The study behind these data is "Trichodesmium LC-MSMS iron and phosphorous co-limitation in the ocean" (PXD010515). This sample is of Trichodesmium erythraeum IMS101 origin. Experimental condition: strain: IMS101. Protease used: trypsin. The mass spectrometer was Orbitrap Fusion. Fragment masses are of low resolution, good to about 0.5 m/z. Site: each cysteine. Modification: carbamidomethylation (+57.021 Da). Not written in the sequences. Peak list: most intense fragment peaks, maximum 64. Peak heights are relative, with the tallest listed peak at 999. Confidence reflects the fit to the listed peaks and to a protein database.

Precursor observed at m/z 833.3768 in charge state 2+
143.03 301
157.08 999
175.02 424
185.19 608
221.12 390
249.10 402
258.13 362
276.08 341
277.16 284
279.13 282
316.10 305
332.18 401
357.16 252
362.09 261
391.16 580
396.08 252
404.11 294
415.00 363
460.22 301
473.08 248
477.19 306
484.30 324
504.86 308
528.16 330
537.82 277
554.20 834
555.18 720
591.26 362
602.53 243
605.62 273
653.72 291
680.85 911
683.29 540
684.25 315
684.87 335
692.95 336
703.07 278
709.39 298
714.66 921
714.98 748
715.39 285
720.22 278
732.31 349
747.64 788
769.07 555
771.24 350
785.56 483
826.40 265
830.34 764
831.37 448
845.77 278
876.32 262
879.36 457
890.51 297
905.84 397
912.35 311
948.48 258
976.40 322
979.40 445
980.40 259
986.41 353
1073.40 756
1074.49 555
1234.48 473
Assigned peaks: 276.08 [y2 +EK], 391.16 [y3 +D], 554.20 [y4 +Y], 683.29 [y5 +E], 830.34 [y6 +F], 986.41 [y8 +GV], 1073.40 [y9 +S], 185.19 [b2 +AI], 332.18 [b3 +F], 157.08 [a2], 684.25 [y5 13C], 831.37 [y6 13C], 1074.49 [y9 13C]
Possible peptides:
#1 AIFTCSGVFEYDEK - firm, 99%
Modified residues: only the fixed ones
Molecular formula: C75H108N16O25S
Monoisotopic mass: 1664.7392 Da
Mass error: -0.1 ppm
Explained intensity: 28%
Source protein: Alpha/beta hydrolase fold (Tery_0604, Q118M6)
Residues: 143-156
Organism: Trichodesmium erythraeum
Precursor neutral mass: 1664.739 Da